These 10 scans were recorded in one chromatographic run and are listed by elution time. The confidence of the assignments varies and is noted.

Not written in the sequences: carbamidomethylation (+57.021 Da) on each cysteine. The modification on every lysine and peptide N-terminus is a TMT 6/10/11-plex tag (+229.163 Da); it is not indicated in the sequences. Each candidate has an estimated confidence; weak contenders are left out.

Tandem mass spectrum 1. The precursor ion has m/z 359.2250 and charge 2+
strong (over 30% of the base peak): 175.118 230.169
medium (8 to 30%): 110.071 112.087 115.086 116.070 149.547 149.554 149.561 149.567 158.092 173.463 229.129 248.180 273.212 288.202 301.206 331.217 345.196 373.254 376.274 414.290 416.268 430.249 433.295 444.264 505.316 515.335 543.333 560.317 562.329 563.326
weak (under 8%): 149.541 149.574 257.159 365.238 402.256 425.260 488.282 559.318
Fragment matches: no assignments
Peptide: unidentified

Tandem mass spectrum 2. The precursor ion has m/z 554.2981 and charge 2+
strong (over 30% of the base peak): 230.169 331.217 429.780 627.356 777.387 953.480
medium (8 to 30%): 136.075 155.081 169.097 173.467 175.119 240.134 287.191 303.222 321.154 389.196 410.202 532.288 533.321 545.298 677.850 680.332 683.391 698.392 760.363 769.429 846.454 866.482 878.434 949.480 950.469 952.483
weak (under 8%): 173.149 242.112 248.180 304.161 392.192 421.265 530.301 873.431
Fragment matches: 175.119 (y1); 680.332 (y6); 777.387 (y7); 389.196 (y7++); 331.217 (b1); 683.391 (b5); 846.454 (b6); 760.363 (y7-NH3); 303.222 (a1); 545.298 (prec-H2O++); 136.075 (Imm-Y); 230.169 (tag ion)
Peptide: TPPSAYSR
Assignment confidence: 65%
Alternative assignments: none in contention

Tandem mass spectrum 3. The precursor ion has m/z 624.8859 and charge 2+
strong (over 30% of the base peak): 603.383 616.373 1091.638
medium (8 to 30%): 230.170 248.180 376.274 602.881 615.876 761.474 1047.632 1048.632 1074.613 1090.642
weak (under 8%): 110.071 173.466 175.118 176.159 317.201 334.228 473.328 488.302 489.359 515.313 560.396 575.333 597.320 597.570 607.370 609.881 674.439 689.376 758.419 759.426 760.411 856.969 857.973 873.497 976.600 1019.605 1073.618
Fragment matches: 376.274 (y1); 489.359 (y2); 560.396 (y3); 317.201 (b1); 689.376 (b4); 760.411 (b5); 873.497 (b6); 615.876 (prec-H2O++); 616.373 (prec-NH3++); 230.170 (tag ion)
Peptide: STRDALK
Assignment confidence: 40%
Alternative assignments: none in contention

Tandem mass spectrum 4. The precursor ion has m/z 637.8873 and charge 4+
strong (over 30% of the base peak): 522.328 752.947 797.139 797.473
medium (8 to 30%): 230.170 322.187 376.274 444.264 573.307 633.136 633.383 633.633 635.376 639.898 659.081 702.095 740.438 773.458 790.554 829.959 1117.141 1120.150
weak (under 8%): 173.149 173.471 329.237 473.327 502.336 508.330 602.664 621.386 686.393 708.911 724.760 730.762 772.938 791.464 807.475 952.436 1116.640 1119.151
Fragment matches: no assignments
Peptide: none found

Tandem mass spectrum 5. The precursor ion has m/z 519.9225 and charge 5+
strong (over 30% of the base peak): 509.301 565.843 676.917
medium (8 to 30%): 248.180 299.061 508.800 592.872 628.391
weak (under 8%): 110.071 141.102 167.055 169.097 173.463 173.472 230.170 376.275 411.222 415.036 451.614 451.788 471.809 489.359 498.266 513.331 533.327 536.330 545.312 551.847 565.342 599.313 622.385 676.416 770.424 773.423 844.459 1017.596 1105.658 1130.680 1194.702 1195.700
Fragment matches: no assignments
Peptide: no confident match

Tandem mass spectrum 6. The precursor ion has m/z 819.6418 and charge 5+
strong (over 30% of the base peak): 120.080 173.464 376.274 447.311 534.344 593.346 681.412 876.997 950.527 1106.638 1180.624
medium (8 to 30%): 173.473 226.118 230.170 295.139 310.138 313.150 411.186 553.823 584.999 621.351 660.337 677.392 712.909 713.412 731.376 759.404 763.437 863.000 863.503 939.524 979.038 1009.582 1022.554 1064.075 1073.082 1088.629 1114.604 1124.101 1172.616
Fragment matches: no assignments
Peptide: no peptide assigned

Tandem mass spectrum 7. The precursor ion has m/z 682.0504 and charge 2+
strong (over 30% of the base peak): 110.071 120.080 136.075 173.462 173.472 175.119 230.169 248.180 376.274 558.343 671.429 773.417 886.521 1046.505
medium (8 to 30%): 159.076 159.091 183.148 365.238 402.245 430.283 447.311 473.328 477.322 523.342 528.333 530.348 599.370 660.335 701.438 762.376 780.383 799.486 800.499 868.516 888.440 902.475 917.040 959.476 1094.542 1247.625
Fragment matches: no assignments
Peptide: no confident match
Part of the spectrum fits: TVQIQSISADIEEAGVR [z=3] - 175.119 (y1); 402.245 (y4); 430.283 (b2); 558.343 (b3); 660.335 (y6); 671.429 (b4); 773.417 (y7); 799.486 (b5); 886.521 (b6); 888.440 (y8); 959.476 (y9); 1046.505 (y10)

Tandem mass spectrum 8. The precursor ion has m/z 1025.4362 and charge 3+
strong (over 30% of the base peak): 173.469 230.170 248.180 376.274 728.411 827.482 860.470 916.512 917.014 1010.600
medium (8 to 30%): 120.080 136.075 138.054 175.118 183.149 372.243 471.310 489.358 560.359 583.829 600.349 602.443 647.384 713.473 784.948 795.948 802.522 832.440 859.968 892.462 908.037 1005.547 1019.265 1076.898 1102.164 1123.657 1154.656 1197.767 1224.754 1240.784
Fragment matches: no assignments
Peptide: unknown

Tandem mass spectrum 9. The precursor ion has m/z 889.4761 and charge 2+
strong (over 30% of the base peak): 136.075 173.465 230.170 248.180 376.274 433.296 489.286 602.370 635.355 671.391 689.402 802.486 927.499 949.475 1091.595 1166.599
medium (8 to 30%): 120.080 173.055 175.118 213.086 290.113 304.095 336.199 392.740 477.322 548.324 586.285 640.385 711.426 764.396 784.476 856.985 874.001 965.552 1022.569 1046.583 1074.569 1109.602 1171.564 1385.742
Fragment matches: no assignments
Peptide: no confident match

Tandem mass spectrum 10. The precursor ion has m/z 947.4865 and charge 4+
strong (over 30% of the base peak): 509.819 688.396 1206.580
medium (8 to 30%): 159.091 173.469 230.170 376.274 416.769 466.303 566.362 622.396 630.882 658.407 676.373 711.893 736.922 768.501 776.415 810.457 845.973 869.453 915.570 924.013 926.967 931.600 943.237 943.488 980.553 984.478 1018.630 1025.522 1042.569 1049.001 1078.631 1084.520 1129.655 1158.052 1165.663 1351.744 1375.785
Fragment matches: no assignments
Peptide: no reliable match

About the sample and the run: The sample was sourced from Thermochaetoides thermophila. Conditions of this sample: strain: CGMCC 3.17990; material: mycelium; medium: CCM medium; time: 3 days growth; temperature: 30, 50 and 55 °C mixed in one TMT set; fraction: 11. Peptides were generated by digestion with trypsin. The instrument in this experiment was Q Exactive Plus; ions were fragmented by HCD.